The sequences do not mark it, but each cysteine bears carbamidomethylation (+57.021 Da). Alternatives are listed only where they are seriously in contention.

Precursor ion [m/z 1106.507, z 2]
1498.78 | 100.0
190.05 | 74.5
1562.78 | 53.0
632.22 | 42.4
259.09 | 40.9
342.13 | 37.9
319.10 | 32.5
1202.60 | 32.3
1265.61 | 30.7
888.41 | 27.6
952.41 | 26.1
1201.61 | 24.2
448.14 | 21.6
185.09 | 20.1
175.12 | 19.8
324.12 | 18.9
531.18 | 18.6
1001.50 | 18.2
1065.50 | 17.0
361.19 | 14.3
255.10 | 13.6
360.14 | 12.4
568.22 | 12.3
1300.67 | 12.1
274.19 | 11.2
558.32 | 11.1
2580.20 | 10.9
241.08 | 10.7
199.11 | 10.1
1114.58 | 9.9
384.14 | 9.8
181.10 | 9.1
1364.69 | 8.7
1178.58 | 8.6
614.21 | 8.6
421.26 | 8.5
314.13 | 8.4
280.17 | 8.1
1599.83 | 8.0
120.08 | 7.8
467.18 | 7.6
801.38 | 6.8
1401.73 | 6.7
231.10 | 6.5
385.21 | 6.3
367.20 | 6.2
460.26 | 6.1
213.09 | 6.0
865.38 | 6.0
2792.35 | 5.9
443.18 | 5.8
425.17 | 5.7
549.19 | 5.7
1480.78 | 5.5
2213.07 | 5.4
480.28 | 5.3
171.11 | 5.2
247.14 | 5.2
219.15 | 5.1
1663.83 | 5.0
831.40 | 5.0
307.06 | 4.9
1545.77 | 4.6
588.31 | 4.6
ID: [+42.0106]-M[+15.9949]EETTPTVSLISCM[+15.9949]HFVR (confident)
Mods: acetylation on the N-terminus, oxidation on M1 and oxidation on M14 | Theoretical neutral mass: 2211.0010 Da | Share of listed intensity explained: 78% | Measured neutral mass: 2210.999 Da | Stretches of unproven order: P6-T7, C13-M14
Fragment ions:
1498.78 | 100.0 <y13-CH4SO>
190.05 | 74.5 <b1>
1562.78 | 53.0 <y13>
632.22 | 42.4 <b5-H2O>
259.09 | 40.9 <internal-EE>
342.13 | 37.9 <internal-EET-H2O>
319.10 | 32.5 <b2>
1202.60 | 32.3 <?>
1265.61 | 30.7 <y10>
888.41 | 27.6 <y7-CH4SO>
952.41 | 26.1 <y7>
1201.61 | 24.2 <y10-CH4SO>
448.14 | 21.6 <b3>
185.09 | 20.1 <?>
175.12 | 19.8 <y1>
324.12 | 18.9 <?>
531.18 | 18.6 <b4-H2O>
1001.50 | 18.2 <y8-CH4SO>
1065.50 | 17.0 <y8>
361.19 | 14.3 <?>
255.10 | 13.6 <b2-CH4SO>
360.14 | 12.4 <internal-EET>
568.22 | 12.3 <?>
1300.67 | 12.1 <?>
274.19 | 11.2 <y2>
558.32 | 11.1 <y4>
2580.20 | 10.9 <?>
241.08 | 10.7 <internal-EE-H2O>
199.11 | 10.1 <internal-TP>
1114.58 | 9.9 <y9-CH4SO>
384.14 | 9.8 <b3-CH4SO>
181.10 | 9.1 <internal-TP-H2O>
1364.69 | 8.7 <y11>
1178.58 | 8.6 <y9>
614.21 | 8.6 <?>
421.26 | 8.5 <y3>
314.13 | 8.4 <?>
280.17 | 8.1 <?>
1599.83 | 8.0 <y14-CH4SO>
120.08 | 7.8 <immonium F>
467.18 | 7.6 <?>
801.38 | 6.8 <y6-CH4SO>
1401.73 | 6.7 <y12-CH4SO>
231.10 | 6.5 <internal-ET>
385.21 | 6.3 <internal-PTVS>
367.20 | 6.2 <?>
460.26 | 6.1 <?>
213.09 | 6.0 <internal-ET-H2O>
865.38 | 6.0 <y6>
2792.35 | 5.9 <?>
443.18 | 5.8 <?>
425.17 | 5.7 <?>
549.19 | 5.7 <b4>
1480.78 | 5.5 <?>
2213.07 | 5.4 <?>
480.28 | 5.3 <?>
171.11 | 5.2 <internal-TP-CO>
247.14 | 5.2 <internal-FV>
219.15 | 5.1 <internal-FV-CO>
1663.83 | 5.0 <y14>
831.40 | 5.0 <?>
307.06 | 4.9 <?>
1545.77 | 4.6 <?>
588.31 | 4.6 <?>

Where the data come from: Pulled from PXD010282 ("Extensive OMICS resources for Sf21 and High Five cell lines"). The study's record names Spodoptera frugiperda and Trichoplusia ni. Sample conditions: strain: Sf21; material: cells; extract: tryptic peptides, high pH reversed-phase prefractionated; method: MaxQuant Andromeda peak list, HCD FTMS. Digestion protease: trypsin. The software merged each recognised isotope cluster into one peak at charge 1.